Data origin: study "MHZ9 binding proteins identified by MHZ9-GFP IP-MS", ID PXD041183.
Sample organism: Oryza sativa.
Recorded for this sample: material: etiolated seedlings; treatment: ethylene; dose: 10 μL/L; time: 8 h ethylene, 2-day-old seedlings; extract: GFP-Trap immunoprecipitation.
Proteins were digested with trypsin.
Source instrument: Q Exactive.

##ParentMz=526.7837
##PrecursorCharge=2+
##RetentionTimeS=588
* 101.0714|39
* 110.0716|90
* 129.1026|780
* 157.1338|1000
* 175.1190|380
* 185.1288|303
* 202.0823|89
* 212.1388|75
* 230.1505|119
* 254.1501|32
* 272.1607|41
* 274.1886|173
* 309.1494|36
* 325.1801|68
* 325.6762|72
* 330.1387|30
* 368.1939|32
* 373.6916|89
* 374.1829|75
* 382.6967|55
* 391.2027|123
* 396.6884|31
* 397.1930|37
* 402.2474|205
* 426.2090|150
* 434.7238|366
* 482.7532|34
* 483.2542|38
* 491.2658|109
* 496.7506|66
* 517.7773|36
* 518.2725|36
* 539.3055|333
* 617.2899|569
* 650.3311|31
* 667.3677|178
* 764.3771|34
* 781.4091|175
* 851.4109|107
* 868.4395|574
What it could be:
1. ALSNQHQVR - secure
Modifications: none
Matched intensity: 69%
Residues the ladder does not order: none
Fragment assignments: 157.13 is a2, 868.44 is y7, 175.12 is y1, 434.72 is y7(2+), 539.31 is y4, 185.13 is b2, 402.25 is y3, 667.37 is y5, 781.41 is y6, 274.19 is y2, 426.21 is y7-NH3(2+), 491.27 is y8(2+), 851.41 is y7-NH3, 110.07 is immonium H, 202.08 is internal-SN, 325.68 is y5-NH3(2+), 382.70 is y6-NH3(2+), 272.16 is b3, 101.07 is immonium Q, 483.25 is y8-NH3(2+)+i, 518.27 is p-NH3(2+), 517.78 is p-H2O(2+), 482.75 is y8-NH3(2+), 764.38 is y6-NH3, 254.15 is b3-H2O, 368.19 is b4-H2O, 330.14 is internal-SNQ